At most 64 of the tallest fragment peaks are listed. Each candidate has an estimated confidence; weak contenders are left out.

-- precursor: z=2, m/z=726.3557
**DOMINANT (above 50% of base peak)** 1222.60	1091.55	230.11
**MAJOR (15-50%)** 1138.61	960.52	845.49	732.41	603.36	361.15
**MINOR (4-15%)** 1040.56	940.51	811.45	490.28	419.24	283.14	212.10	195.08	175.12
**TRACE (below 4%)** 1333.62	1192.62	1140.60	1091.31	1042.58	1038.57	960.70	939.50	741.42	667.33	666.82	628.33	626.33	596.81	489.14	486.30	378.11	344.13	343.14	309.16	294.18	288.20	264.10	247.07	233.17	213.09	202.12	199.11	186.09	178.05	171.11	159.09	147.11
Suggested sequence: TQMMDLELAMLR
Estimated confidence: 99%
Modified residues: none | Monoisotopic mass: 1450.6982 Da | Precursor mass error: -1.0 ppm | Matched intensity: 77% | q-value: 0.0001 | From protein: Protein ITPRID2 (ITPRID2, P28290) | Protein positions: 973-984 | Protein's organism: Homo sapiens | Residues whose order the peaks leave open: T1-Q2
Peak identities: 1222.60 y10; 230.11 b2; 1091.55 y9; 960.52 y8; 845.49 y7; 732.41 y6; 603.36 y5; 361.15 b3; 490.28 y4; 419.24 y3; 175.12 y1; 212.10 b2-H2O; 288.20 y2; 1333.62 y11-NH3; 202.12 a2; 378.11 int(MMD); 247.07 int(MD); 213.09 b2-NH3; 344.13 b3-NH3; 666.82 y11-H2O 2+; 343.14 b3-H2O

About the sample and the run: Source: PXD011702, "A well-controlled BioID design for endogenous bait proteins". Sample source (organism): Homo sapiens. The sample: strain: HCT116; material: cells; treatment: doxorubicin and biotin; dose: doxorubicin 1 µM; biotin 50 µM; time: 24 h; medium: McCoy's 5A with dialyzed FBS; extract: streptavidin enrichment of biotinylated proteins. Enzyme used for proteolysis: trypsin. Run on Q Exactive. Charge deconvolution was applied to those fragments whose charge was readable.